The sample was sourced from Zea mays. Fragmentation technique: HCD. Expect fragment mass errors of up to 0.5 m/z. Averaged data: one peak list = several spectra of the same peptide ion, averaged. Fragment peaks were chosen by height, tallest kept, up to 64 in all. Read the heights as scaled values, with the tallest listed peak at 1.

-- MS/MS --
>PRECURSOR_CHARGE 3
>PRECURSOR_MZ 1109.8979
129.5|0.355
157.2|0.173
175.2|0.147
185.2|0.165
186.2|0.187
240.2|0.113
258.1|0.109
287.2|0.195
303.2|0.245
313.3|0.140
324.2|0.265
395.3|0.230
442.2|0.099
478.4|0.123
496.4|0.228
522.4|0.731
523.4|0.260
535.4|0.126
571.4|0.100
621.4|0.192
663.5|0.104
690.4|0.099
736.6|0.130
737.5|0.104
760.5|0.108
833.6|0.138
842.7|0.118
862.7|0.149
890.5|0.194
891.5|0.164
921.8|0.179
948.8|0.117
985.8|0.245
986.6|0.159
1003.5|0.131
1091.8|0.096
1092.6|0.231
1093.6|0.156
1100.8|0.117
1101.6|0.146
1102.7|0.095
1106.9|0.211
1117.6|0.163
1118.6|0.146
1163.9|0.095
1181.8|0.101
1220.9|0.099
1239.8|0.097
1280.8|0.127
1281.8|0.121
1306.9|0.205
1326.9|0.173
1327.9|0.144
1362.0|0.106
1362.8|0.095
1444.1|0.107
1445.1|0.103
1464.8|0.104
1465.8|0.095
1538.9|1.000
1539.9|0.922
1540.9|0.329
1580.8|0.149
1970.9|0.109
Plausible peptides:
1) AIQEFQTAIDLKPGHVDALYNLGGLNMDAGR (prob. 0.90)
Modified residues: none
Molecular formula: C146H231N41O46S
Explained intensity: 18%
Cleavages seen: 11 of 30
Residues whose order the peaks leave open: A1-I2, F5-I9, D10-K12, P13-D17, A18-N21, G23-L25, N26-D28, A29-G30
Fragment matches: 175.2 -> y1, 185.2 -> b2, 303.2 -> y3, 313.3 -> b3, 442.2 -> b4, 663.5 -> y6, 890.5 -> y9, 985.8 -> y19(2+), 986.6 -> y10-NH3, 1003.5 -> y10, 1117.6 -> b10 or y11, 1163.9 -> y22(2+), 1444.1 -> y27(2+), 1464.8 -> y14, 1465.8 -> y14 13C